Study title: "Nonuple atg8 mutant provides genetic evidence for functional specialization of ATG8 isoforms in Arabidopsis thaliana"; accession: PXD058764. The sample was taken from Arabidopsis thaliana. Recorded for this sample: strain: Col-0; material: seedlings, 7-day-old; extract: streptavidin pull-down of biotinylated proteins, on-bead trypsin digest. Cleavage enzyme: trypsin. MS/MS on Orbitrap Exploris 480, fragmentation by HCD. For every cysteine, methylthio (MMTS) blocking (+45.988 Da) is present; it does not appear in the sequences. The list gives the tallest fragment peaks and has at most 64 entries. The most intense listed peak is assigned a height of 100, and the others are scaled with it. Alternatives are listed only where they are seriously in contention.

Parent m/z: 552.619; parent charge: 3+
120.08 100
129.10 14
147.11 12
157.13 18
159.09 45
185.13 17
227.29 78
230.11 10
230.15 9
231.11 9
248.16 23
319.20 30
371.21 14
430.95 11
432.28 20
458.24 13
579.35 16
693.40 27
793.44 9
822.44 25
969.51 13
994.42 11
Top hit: LAWSTQFENFLATK (prob. 99%)
PTMs: none
Elemental formula: C78H114N18O22
Intensity explained: 78%
Bond coverage: 11 of 13
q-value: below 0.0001
Measured neutral mass: 1654.835 Da
Residues whose order the peaks leave open: L1-A2, T5-Q6
Marked peaks:
imm. F: 120.08
imm. W: 159.09
y3: 319.20
y6: 693.40
y7: 822.44
y2: 248.16
y4: 432.28
a2: 157.13
b2: 185.13
y5: 579.35
b3: 371.21
y1-H2O: 129.10
y8: 969.51
b4: 458.24
y1: 147.11
TQ internal: 230.11
y2-H2O: 230.15